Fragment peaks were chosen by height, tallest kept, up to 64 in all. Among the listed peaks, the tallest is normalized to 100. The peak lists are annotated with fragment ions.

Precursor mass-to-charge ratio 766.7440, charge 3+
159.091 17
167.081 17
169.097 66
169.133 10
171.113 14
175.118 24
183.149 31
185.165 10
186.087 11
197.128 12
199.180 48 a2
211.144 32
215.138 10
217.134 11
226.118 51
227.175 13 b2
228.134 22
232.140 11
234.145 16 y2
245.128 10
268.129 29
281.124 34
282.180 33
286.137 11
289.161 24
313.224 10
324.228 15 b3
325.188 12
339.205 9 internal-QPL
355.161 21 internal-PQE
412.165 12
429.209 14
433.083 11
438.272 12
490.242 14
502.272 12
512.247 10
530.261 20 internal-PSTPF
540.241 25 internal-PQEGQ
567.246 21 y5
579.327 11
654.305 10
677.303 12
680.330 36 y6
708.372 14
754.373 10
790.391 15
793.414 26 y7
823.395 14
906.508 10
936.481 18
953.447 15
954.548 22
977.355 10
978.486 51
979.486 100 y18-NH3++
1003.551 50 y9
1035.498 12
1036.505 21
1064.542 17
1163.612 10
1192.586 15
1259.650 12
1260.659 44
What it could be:
1) IIPSTPFPQEGQPLILTCESK (good, 90%)
Mods: none
Molecular formula: C104H168N24O32S
Theoretical neutral mass: 2297.1977 Da
Explained intensity: 30%
Backbone bonds with an ion: 7 of 20
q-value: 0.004
Measured neutral mass: 2297.210 Da

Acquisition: The sample under study is from Homo sapiens. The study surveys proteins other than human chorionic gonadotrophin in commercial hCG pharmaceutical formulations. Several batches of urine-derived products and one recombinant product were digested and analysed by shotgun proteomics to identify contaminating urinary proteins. Enzyme used for proteolysis: trypsin. Acquisition: HCD on Q Exactive.